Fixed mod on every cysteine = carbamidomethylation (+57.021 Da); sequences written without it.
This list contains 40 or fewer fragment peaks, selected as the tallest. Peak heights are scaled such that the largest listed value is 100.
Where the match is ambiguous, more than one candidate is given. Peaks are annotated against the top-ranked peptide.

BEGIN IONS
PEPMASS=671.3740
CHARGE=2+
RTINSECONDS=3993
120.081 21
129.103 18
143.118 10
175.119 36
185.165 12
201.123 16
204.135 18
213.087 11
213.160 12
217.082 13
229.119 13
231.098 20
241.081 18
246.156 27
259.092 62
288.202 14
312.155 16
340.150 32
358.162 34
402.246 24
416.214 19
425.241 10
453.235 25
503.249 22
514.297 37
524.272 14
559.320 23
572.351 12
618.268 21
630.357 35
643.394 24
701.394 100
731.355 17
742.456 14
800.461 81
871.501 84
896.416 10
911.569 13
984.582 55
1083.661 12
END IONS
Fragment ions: 175.119: y1, 185.165: internal-VL-28, 201.123: internal-EV-28, 213.160: internal-VL, 229.119: internal-EV, 231.098: a2, 241.081: b2-18, 246.156: y2, 259.092: b2, 340.150: b3-18, 358.162: b3, 453.235: b4-18, 524.272: b5-18, 559.320: y5, 630.357: y6, 701.394: y7, 800.461: y8, 871.501: y9, 984.582: y10, 1083.661: y11
Top hit: EEVLAVAAALEAR
How sure: near certain
Lower-ranked matches: none
PTMs: none
Formula: C58H100N16O20
Share of listed intensity explained: 67%
Backbone bonds with an ion: 9 of 12
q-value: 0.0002
Source protein: Probable cation-transporting ATPase G (ctpG, P9WPS7)
Observed mass: 1340.733 Da

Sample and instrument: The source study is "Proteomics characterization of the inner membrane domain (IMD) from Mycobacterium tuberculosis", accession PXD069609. organism=Mycobacterium tuberculosis TBR27. enzyme=trypsin. Instrument | Q Exactive.